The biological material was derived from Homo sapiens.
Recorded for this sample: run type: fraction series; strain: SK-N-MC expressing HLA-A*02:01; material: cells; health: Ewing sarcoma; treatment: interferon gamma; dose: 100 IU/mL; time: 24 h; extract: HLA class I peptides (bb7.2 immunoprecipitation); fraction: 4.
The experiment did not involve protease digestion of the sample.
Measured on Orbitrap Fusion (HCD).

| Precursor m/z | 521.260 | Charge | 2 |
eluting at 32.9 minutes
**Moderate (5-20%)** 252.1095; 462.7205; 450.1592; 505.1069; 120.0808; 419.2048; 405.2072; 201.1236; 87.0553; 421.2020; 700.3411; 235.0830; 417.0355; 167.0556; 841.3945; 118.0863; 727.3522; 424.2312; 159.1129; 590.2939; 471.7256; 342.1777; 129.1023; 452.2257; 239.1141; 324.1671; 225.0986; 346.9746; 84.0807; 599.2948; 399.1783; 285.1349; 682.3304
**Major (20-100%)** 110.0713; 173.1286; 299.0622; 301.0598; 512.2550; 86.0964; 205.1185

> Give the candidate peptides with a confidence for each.
SLNHFTHSV, probability 99%

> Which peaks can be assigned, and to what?
86.0964 (immonium L/I) | 87.0553 (immonium N) | 110.0713 (immonium H) | 118.0863 (y1) | 120.0808 (immonium F) | 173.1286 (a2) | 201.1236 (b2) | 205.1185 (y2) | 225.0986 (internal HS) | 239.1141 (internal TH) | 252.1095 (internal NH) | 285.1349 (internal HF) | 324.1671 (y3-18) | 342.1777 (y3) | 399.1783 (internal NHF) | 419.2048 (b7^2) | 421.2020 (y7^2) | 424.2312 (a4) | 452.2257 (b4) | 462.7205 (b8^2) | 512.2550 (precursor-18^2) | 590.2939 (y5) | 599.2948 (b5) | 682.3304 (b6-18) | 700.3411 (b6) | 727.3522 (y6) | 841.3945 (y7)

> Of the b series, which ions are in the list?
b2, b4, b5, b6, b7 and b8.

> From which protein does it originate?
Terminal uridylyltransferase 7 (TUT7, Q5VYS8), residues 826 to 834.

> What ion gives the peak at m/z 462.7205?
m/z 462.7205 is b8^2: the first 8 residues (SLNHFTHS), charge 2+.